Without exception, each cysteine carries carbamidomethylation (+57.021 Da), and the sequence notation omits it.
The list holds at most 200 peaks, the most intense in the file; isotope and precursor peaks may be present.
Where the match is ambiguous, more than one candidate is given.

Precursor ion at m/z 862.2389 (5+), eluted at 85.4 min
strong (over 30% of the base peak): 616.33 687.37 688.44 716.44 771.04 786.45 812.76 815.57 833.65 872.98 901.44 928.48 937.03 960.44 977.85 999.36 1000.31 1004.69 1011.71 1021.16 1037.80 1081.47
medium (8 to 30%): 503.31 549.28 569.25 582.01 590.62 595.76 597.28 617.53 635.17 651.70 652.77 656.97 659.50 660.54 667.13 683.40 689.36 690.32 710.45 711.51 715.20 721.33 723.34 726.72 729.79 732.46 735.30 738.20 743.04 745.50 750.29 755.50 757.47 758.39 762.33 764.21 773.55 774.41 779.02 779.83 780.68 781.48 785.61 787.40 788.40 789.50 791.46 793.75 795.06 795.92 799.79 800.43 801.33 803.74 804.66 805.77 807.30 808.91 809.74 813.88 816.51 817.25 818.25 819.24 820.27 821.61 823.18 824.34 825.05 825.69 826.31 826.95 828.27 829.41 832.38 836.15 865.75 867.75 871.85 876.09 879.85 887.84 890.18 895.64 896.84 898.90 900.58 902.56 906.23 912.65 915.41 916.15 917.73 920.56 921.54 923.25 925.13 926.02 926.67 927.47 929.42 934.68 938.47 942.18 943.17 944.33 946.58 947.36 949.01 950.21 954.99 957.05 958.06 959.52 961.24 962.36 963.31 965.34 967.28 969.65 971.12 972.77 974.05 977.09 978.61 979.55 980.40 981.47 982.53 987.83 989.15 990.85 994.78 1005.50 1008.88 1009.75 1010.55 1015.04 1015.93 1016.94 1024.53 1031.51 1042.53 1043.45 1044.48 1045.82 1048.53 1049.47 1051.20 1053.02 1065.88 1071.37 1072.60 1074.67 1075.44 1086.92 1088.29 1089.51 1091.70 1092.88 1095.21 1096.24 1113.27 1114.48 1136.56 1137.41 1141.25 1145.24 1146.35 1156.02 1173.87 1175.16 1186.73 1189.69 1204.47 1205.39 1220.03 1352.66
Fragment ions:
- 503.31: y4
- 616.33: y5 +I
- 687.37: y6 +A
- 786.45: y7 +V
- 928.48: y9 +AA
- 1189.69: y11 +TC
- 815.57: y15^2+
- 771.04: y20^3+
- 901.44: y23^3+ +DFE
- 597.28: b6
- 960.44: b9 +LLH
- 1081.47: b19^2+
- 812.76: b21^3+ +QM[Oxidation]
- 617.53: y5 M+1
- 688.44: y6 M+1
- 787.40: y7 M+1
- 929.42: y9 M+1
Assignment: DLSSGHLLHHTLGTHDFEYQM[Oxidation]EIAKKLTCAAVAIKRAE (very high)
Mods: oxidation on M21
Chemical formula: C188H300N54O58S2
Explained intensity: 16%
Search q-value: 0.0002
Protein: Probable pyruvate decarboxylase Pdc101 (pdc101, Q92345)
Location: 111-148
Protein's organism: Schizosaccharomyces pombe
Observed mass: 4306.158 Da
Stretches of unproven order: D1-H6, L7-H9, H10-H15, D16-E18, Q20-M21, E22-I23, A24-L27, T28-C29, K35-E38

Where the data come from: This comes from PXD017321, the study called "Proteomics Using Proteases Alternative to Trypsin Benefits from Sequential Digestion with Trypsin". The sample material stems from Schizosaccharomyces pombe OY26. The sample: strain: oy26; material: whole cell lysate; extract: in-gel digest with AspN. Proteolytic enzyme: Asp-N. Fragment spectra were generated by CID and measured on LTQ Orbitrap Elite. Fragment m/z values are accurate only to about 0.5.